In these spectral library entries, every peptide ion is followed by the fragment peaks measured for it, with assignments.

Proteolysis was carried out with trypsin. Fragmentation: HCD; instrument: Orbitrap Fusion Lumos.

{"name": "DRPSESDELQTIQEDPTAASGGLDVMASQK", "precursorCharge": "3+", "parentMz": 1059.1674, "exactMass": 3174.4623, "peak_list": [[138.055, 24], [178.179, 23], [186.077, 19], [204.087, 100], [362.204, 25, "y3"], [366.141, 40], [433.242, 24, "y4"], [564.283, 28, "y5"], [620.778, 29, "b11-H2O 2+"], [629.782, 21, "b11 2+"], [677.319, 36, "b12-H2O 2+"], [716.861, 80, "y15 2+"], [778.379, 24, "y7"], [814.876, 30, "b14 2+"], [872.390, 60, "b15 2+"], [902.926, 34, "y18 2+"], [948.485, 25, "y9"], [997.953, 24, "b18-H2O 2+"], [1005.507, 65, "y10"], [1006.530, 24], [1006.955, 42, "b18 2+"], [1009.994, 21, "y20 2+"], [1029.450, 27, "b9"], [1033.474, 20, "b19-H2O 2+"], [1042.477, 57, "b19 2+"], [1053.160, 43, "precursor-H2O 3+"], [1085.995, 35, "b20 2+"], [1092.539, 95, "y11"], [1157.510, 45, "b10"], [1163.577, 79, "y12"], [1234.613, 27, "y13"], [1258.561, 22, "b11"], [1371.641, 59, "b12"], [1372.641, 60, "b12 isotope"], [1408.148, 20], [1432.714, 76, "y15"], [1547.742, 33, "y16"], [1676.786, 19, "y17"], [1743.772, 51, "b15"], [1804.842, 28, "y18"]]}
Match probability: 0.99